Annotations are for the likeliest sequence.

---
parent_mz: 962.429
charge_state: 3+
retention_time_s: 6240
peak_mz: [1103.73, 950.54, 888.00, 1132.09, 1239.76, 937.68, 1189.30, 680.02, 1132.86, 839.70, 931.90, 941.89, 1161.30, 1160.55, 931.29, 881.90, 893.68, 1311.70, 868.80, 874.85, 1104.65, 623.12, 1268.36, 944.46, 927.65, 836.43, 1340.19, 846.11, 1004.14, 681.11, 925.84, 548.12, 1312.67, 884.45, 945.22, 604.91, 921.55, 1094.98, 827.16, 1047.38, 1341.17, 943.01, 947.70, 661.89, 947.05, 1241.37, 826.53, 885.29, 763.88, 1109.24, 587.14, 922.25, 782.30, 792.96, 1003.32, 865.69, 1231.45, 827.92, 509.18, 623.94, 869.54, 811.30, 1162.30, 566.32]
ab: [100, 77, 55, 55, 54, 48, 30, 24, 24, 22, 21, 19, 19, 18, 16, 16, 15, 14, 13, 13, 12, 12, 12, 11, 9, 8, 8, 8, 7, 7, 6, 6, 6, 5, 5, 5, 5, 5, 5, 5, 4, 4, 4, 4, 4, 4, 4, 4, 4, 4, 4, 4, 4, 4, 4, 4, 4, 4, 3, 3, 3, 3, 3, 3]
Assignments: 1103.73 [b17^2+]; 1132.09 [b18^2+]; 1239.76 [b21^2+]; 1189.30 [b20^2+]; 680.02 [y9 or y15^2+]; 1160.55 [b19^2+]; 1311.70 [b23^2+]; 623.12 [y8]; 1268.36 [b22^2+]; 1340.19 [b24^2+]; 548.12 [y7-18]; 884.45 [b13^2+]; 921.55 [b6]; 782.30 [y17^2+]; 1231.45 [y14]; 623.94 [y8 13C]; 566.32 [y7]
Possible sequences: {"(tmt)-EAESC(cam)DC(cam)LQGFQLTHSLGGGTGSGMG": "99%"}
PTMs: a TMT 6/10/11-plex tag on the N-terminus, carbamidomethylation on C5 and carbamidomethylation on C7
Chemical formula: C114[13C]4H186N33[15N]O44S3
Backbone bonds with an ion: 12 of 25
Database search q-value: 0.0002
Observed mass: 2884.265 Da
Termini: one end was not made by the enzyme
Order taken from the database: E1-D6, C7-Q9, G10-Q12, T14-L17, M25-G26

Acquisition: The sample was obtained from Mus musculus. Peptides were produced with trypsin as the protease. For these spectra the fragmentation method was CID. Expect fragment mass errors of up to 0.5 m/z.